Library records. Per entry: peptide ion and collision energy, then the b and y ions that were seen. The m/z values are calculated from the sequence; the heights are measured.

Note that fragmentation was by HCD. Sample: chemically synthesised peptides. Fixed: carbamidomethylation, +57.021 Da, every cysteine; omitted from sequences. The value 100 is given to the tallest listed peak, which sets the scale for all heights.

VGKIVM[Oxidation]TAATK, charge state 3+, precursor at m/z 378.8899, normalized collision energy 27
147.113 17 y1
157.097 5 b2
248.160 18 y2
285.192 6 b3
319.198 21 y3
322.694 4 b6^2
369.197 2 y7^2
373.217 4 b7^2
390.235 19 y4
398.276 13 b4
425.739 2 y8^2
489.786 9 y9^2
491.282 27 y5
497.345 8 b5
518.297 100 y10^2
638.318 18 y6
644.380 2 b6
737.386 35 y7
745.428 1 b7
850.470 30 y8

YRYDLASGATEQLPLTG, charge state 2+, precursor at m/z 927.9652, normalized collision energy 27
177.087 9 y2
290.171 4 y3
320.172 1 b2
387.224 97 y4
499.241 2 b9^2
500.308 10 y5
549.764 4 b10^2
598.262 6 b4
614.286 5 b11^2
678.315 16 b12^2
711.346 6 b5
734.857 18 b13^2
782.383 10 b6
783.383 12 b14^2
839.925 5 b15^2
869.415 6 b7
890.449 6 b16^2
926.437 4 b8
997.474 13 b9
1073.547 1 y11
1098.521 6 b10
1227.564 12 b11
1355.623 26 b12
1468.707 100 b13
1678.844 1 b15

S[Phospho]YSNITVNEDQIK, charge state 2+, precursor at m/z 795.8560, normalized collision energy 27
147.113 11 y1
331.069 10 b2
503.282 7 y4
632.325 10 y5
645.228 20 b5
746.368 38 y6
845.436 25 y7
946.484 100 y8
1059.568 19 y9
1173.611 18 y10
1260.643 9 y11

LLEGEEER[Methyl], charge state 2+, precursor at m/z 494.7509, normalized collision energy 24
189.135 2 y1
227.175 39 b2
318.177 4 y2
356.218 6 b3
381.667 3 y6^2
438.209 8 y7^2
447.220 5 y3
576.262 3 y4
633.284 34 y5
762.326 100 y6
875.411 13 y7

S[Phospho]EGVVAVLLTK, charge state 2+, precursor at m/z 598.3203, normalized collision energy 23
147.113 5 y1
248.160 9 y2
297.048 6 b2
354.070 11 b3
361.245 8 y3
421.789 3 y8^2
453.138 27 b4
474.329 16 y4
552.207 6 b5
573.397 10 y5
644.434 45 y6
743.503 100 y7
842.571 20 y8
899.592 26 y9

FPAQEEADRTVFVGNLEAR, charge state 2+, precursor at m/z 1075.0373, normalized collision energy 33
175.119 48 y1
245.128 14 b2
246.156 100 y2
316.166 5 b3
375.199 7 y3
444.224 11 b4
488.283 7 y4
573.267 9 b5
622.799 5 b11^2
631.354 84 y11^2
659.347 27 y6
696.333 5 b12^2
702.309 8 b6
724.386 30 y13^2
758.416 12 y7
788.908 31 y14^2
831.400 10 b15^2
853.429 4 y15^2
888.373 22 b8
905.484 24 y8
917.458 11 y16^2
952.463 4 b17^2
952.977 40 y17^2
1001.503 6 y18^2
1004.552 19 y9
1105.600 37 y10
1261.701 28 y11
1391.659 10 b12
1490.727 10 b13
1661.792 6 b15
1903.918 22 b17
1904.946 19 y17
1974.956 5 b18

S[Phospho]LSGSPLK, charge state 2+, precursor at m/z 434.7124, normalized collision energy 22
147.113 39 y1
260.197 13 y2
281.090 22 b2
357.250 9 y3
368.122 8 b3
444.282 7 y4
501.303 34 y5
588.335 100 y6
701.419 2 y7

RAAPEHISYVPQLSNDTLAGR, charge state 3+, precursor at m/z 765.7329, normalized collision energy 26
175.119 1 y1
232.140 2 y2
299.183 2 b3
303.178 2 y3
331.672 34 b6^2
388.214 22 b7^2
416.262 2 y4
431.730 38 b8^2
513.262 44 b9^2
517.309 9 y5
525.278 8 b5
537.781 1 y10^2
562.796 47 b10^2
586.307 59 y11^2
611.322 2 b11^2
632.336 3 y6
635.841 4 y12^2
662.337 13 b6
675.352 8 b12^2
731.894 3 b13^2
746.379 6 y7
775.421 5 b7
833.411 22 y8
862.453 2 b8
946.495 18 y9
1025.516 7 b9
1074.554 7 y10
1124.585 36 b10
1171.607 100 y11
1270.675 5 y12
1433.738 3 y13
1520.770 6 y14

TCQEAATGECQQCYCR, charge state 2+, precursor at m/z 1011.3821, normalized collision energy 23
175.119 16 y1
262.086 17 b2
335.150 26 y2
390.144 16 b3
498.213 26 y3
519.187 45 b4
590.224 49 b5
658.244 41 y4
661.261 63 b6
762.309 47 b7
786.302 23 y5
816.814 2 y13^2
819.330 8 b8
880.843 64 y14^2
914.361 20 y6
948.373 31 b9
960.858 8 y15^2
1074.391 51 y7
1108.403 10 b10
1203.434 20 y8
1236.462 8 b11
1260.455 100 y9
1361.503 91 y10
1364.521 15 b12
1432.540 55 y11
1503.577 28 y12
1524.551 8 b13
1632.620 8 y13
1847.645 2 b15

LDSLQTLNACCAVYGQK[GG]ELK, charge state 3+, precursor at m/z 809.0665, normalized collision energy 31
147.113 12 y1
229.118 27 b2
260.197 5 y2
316.150 26 b3
389.239 8 y3
429.234 7 b4
490.264 10 y7^2
557.293 10 b5
631.377 11 y4
658.341 7 b6
735.347 5 y11^2
759.436 7 y5
770.866 8 y12^2
816.457 64 y6
827.887 14 y13^2
884.429 8 y14^2
885.468 4 b8
934.953 15 y15^2
956.505 6 b9
979.521 100 y7
998.983 8 y16^2
1078.589 27 y8
1149.626 18 y9
1309.657 15 y10
1469.688 9 y11
1540.725 5 y12
1654.768 4 y13

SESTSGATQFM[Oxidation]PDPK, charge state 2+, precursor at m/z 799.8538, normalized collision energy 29
147.113 6 y1
217.082 49 b2
244.166 100 y2
304.114 15 b3
405.162 2 b4
456.245 48 y4
597.777 1 y11^2
603.281 17 y5
620.252 1 b7
648.300 2 y12^2
691.816 2 y13^2
721.300 5 b8
750.349 24 y6
878.408 15 y7
979.455 44 y8
996.427 2 b10
1050.492 12 y9
1107.514 38 y10
1143.462 2 b11
1194.546 30 y11
1295.594 7 y12
1355.542 1 b13
1382.626 8 y13

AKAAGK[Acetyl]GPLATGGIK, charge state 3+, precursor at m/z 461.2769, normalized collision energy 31
147.113 10 y1
200.139 12 b2
238.147 1 y5^2
260.197 4 y2
271.176 7 b3
285.174 4 b6^2
313.685 11 b7^2
317.218 5 y3
342.214 7 b4
362.211 6 b8^2
374.240 22 y4
378.734 24 y8^2
399.235 7 b5
407.245 1 y9^2
475.287 41 y5
492.298 2 y10^2
546.325 100 y6
556.327 3 y12^2
569.341 8 b6
626.362 62 b7
655.893 1 y14^2
659.409 41 y7
756.461 35 y8
813.483 36 y9
836.499 5 b9
1040.610 1 y11

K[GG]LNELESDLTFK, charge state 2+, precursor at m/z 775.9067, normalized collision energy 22
147.113 11 y1
294.181 18 y2
356.229 52 b2
395.229 16 y3
470.272 17 b3
508.313 17 y4
599.315 18 b4
629.320 5 b10^2
710.372 23 y6
712.399 25 b5
839.415 37 y7
841.441 18 b6
928.473 6 b7
952.499 34 y8
1043.500 12 b8
1081.541 21 y9
1156.584 10 b9
1195.584 100 y10
1257.632 10 b10
1308.668 8 y11
1404.701 8 b11

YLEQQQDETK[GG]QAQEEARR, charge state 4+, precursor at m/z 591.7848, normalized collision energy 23
277.155 26 b2
406.197 4 b3
410.550 1 y9^3
430.223 2 y7^2
444.232 2 y10^3
487.246 3 y11^3
494.252 5 y8^2
525.589 2 y12^3
534.256 3 b4
568.275 4 y13^3
610.961 4 y14^3
615.321 4 y9^2
653.647 17 y15^3
662.314 2 b5
665.845 6 y10^2
696.662 100 y16^3
730.366 6 y11^2
734.356 33 y17^3
787.880 13 y12^2
788.866 2 b12^2
851.909 8 y13^2
852.895 3 b13^2
905.400 1 b7
915.938 11 y14^2
979.967 2 y15^2